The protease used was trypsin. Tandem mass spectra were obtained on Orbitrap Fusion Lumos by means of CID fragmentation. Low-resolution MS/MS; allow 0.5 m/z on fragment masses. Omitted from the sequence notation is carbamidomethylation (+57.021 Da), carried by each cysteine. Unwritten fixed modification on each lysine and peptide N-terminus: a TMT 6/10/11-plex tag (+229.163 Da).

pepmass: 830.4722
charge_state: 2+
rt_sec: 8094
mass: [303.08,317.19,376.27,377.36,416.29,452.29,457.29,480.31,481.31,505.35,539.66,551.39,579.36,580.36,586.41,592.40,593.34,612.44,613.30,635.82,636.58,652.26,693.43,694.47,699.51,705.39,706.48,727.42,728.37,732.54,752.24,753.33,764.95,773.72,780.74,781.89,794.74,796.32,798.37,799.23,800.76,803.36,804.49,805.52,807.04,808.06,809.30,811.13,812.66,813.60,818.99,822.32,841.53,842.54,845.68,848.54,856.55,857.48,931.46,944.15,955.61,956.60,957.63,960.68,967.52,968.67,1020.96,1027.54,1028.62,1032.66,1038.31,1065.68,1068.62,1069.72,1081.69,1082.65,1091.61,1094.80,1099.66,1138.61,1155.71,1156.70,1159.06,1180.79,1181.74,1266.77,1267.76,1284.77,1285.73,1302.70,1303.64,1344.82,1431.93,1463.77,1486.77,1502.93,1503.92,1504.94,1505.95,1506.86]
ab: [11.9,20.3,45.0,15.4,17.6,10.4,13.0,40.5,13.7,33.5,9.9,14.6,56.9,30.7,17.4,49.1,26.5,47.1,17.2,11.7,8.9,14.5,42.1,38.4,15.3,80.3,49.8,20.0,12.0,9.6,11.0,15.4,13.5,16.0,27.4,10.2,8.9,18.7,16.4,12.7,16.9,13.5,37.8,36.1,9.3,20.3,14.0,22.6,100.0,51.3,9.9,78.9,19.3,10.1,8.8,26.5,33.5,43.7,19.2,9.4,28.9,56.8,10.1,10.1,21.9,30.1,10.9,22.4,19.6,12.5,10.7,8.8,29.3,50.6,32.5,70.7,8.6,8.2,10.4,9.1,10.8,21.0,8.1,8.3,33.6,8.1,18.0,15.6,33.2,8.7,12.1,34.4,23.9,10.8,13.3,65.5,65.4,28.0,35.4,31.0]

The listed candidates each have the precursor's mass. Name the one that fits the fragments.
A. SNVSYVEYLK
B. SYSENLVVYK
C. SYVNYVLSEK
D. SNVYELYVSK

C, i.e. SYVNYVLSEK.

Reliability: confident, 99%
Explained peaks: b1 at 317.19 | y1 at 376.27 | y1 isotope at 377.36 | a2 at 452.29 | b2 at 480.31 | b2 isotope at 481.31 | y2 at 505.35 | a3 at 551.39 | b3 at 579.36 | y3 at 592.40 | b4 at 693.43 | y4 at 705.39 | y5 at 804.49 | b5 at 856.55 | b6 at 955.61 | y6 at 967.52 | b7 at 1068.62 | y7 at 1081.69 | b8-NH3 at 1138.61 | b8 at 1155.71 | y8 at 1180.79 | b9-H2O at 1266.77 | b9-NH3 at 1267.76 | b9 at 1284.77